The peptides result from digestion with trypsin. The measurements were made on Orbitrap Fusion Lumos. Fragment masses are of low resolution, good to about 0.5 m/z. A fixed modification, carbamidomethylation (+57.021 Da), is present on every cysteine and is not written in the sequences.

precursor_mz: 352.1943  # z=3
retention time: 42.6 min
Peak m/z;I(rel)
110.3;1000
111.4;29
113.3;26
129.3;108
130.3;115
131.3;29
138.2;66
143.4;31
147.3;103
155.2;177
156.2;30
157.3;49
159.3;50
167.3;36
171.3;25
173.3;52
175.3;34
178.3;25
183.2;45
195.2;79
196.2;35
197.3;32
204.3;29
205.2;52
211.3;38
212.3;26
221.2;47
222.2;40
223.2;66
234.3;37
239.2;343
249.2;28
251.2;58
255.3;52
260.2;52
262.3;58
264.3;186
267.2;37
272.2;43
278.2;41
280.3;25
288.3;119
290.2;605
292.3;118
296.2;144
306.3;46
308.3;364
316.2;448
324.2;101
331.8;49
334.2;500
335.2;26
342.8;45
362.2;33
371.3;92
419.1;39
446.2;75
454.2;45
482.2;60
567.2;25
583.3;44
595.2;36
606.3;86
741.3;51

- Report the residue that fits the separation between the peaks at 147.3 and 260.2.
  They sit 112.9 apart, and that matches leucine or isoleucine (L/I) (residue mass 113.1).

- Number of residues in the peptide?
  Residues: 9.

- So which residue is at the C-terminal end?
  Lysine, K.

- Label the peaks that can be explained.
  110.3	immonium H
296.2	b3-H2O or b6-H2O++
292.3	y4++
147.3	y1
371.3	b4 or y6++
260.2	y2
159.3	immonium W
583.3	y4

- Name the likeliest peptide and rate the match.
  1. EALGTHWLK [0.99]

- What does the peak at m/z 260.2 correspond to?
  The m/z 260.2 peak is y2, meaning the last 2 residues (LK), charge 1+.

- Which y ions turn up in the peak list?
  y1, y2 and y4.

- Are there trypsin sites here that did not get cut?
  No.